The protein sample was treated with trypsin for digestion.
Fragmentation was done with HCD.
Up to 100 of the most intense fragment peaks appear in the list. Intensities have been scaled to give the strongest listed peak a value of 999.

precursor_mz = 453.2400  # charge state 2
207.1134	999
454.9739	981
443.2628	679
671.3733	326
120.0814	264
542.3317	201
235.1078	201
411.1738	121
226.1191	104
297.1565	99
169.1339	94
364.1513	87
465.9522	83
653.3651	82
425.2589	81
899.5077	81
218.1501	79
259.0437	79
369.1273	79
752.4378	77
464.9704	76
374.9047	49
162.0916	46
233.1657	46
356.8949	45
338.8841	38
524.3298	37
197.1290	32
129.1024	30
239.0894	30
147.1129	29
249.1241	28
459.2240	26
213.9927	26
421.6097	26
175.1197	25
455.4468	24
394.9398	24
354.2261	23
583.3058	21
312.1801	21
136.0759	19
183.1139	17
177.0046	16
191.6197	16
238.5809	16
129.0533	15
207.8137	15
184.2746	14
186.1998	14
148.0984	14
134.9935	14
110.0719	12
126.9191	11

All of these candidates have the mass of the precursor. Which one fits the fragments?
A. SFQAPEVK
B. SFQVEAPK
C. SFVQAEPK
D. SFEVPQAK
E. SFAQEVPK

Answer: D

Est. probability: 98%
Ion assignments:
147.11  y1
218.15  y2
443.26  y4
542.33  y5
671.37  y6
235.11  b2
364.15  b3
129.10  y1-H2O
653.37  y6-H2O
207.11  a2
169.13  internal-VP-CO
197.13  internal-VP
226.12  internal-PQ
297.16  internal-PQA
120.08  Imm-F